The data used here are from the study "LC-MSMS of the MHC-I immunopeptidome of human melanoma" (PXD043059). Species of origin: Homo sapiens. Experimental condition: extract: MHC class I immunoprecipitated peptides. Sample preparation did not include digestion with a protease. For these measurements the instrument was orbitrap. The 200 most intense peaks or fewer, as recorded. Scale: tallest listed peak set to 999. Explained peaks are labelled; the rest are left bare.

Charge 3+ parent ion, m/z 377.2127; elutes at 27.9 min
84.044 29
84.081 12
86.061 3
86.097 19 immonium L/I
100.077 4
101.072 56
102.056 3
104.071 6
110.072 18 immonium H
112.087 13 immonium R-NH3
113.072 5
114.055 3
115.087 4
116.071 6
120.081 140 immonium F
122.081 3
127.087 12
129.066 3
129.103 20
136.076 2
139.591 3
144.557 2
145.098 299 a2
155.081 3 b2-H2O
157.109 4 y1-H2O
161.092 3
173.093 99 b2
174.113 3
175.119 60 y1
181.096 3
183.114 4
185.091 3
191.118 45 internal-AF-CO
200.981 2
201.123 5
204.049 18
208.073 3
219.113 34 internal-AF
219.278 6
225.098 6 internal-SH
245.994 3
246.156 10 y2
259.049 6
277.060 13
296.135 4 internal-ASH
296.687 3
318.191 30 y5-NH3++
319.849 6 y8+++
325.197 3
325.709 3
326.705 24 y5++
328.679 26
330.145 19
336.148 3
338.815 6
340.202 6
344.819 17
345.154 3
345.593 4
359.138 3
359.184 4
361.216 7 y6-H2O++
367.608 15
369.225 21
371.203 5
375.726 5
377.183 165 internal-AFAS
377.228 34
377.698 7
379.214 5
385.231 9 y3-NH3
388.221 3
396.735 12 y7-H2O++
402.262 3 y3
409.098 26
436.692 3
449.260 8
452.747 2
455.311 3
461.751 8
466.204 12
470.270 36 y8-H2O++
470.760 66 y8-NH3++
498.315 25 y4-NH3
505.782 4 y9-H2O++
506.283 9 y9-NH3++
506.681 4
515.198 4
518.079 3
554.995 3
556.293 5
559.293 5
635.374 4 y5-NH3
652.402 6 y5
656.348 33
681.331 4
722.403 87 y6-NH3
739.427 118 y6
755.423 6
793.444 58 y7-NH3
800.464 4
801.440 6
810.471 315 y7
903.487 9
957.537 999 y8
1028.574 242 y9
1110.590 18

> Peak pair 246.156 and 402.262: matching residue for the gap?
The difference is 156.106, which corresponds to arginine (R), residue mass 156.101.

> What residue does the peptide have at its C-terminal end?
Arginine (R)

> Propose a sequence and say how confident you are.
TAFASHIRAR (99%)